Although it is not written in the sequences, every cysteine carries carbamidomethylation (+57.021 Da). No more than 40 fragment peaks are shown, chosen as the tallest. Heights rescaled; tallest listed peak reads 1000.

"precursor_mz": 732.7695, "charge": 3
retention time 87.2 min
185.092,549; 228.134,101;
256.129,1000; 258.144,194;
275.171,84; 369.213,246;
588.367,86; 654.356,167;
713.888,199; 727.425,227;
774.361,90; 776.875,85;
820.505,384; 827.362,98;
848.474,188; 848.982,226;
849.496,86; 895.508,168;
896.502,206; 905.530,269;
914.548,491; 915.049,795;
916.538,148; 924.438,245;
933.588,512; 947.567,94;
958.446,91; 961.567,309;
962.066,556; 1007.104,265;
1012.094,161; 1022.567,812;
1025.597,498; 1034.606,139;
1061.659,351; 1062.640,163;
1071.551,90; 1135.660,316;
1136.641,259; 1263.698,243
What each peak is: 275.171: y2, 820.505: y6, 933.588: y7, 1061.659: y8, 914.548: y15²⁺, 185.092: b2, 256.129: b3, 369.213: b4, 1022.567: b10, 1135.660: b11, 1263.698: b12, 848.474: b15²⁺, 961.567: b17²⁺, 1025.597: b18²⁺, 258.144: y2-NH3, 905.530: y15-H2O²⁺, 962.066: y16-H2O²⁺, 896.502: b16-NH3²⁺, 228.134: a3, 654.356: PRTLGE internal, 848.982: b15²⁺ 13C, 915.049: y15²⁺ 13C
Likeliest peptide: [+42.0106]-AAALPRTLGELQLYRILQK
Estimated probability: 0.99
Lower-ranked matches: nothing close
PTMs: acetylation on the N-terminus
Molecular formula: C100H170N28O27
Theoretical neutral mass: 2195.2790 Da
Precursor mass error: +3.5 ppm
Matched intensity: 76%
Protein match: NGFI-A-binding protein 1 (NAB1, Q13506)
Location: 2-20
Precursor neutral mass: 2195.287 Da
Residues whose order the peaks leave open: A1-A2, P5-E10, Y14-R15

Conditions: This sample is of Homo sapiens origin. Recorded for this sample: strain: U2OS; treatment: untreated; time: 0 h; extract: His10-SUMO-2 conjugate purification (denaturing). Protease used: trypsin. Method used for fragmentation: HCD.